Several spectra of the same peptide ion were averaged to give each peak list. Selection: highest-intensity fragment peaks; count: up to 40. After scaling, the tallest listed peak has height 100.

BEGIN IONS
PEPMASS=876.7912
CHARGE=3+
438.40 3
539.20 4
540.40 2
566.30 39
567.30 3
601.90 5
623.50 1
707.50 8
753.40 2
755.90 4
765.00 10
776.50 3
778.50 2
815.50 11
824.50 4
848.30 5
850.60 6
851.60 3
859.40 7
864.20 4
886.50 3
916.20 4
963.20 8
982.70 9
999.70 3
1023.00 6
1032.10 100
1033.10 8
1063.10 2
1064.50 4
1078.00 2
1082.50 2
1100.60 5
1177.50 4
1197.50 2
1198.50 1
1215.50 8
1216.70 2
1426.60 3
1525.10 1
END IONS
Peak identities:
m/z 566.30: y5
m/z 778.50: y7
m/z 438.40: y8^2
m/z 601.90: y11^2
m/z 707.50: y13^2
m/z 765.00: y14^2
m/z 815.50: y15^2
m/z 886.50: b8
m/z 999.70: b9
m/z 1100.60: b10
m/z 1215.50: b11
m/z 1426.60: b13
m/z 982.70: b18^2
m/z 1032.10: b19^2
m/z 755.90: y14-18^2
m/z 1197.50: b11-18
m/z 1023.00: b19-18^2
m/z 567.30: y5 iso1
m/z 1198.50: b11-18 iso1
m/z 1216.70: b11 iso1
Sequences that fit: {"VLLSIC[Carbamidomethyl]SLLTDPNPDDPLVPEIAH": "90%"}
PTMs: carbamidomethylation on C6; Theoretical neutral mass: 2627.3517 Da; Matched intensity: 75%; Taxon: Schizosaccharomyces pombe; Residues whose order the peaks leave open: V1-L8, P12-N13, P14-D16, P20-H24

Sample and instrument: The sample comes from Schizosaccharomyces pombe. The method of fragmentation was CID. Fragment masses are of low resolution, good to about 0.5 m/z.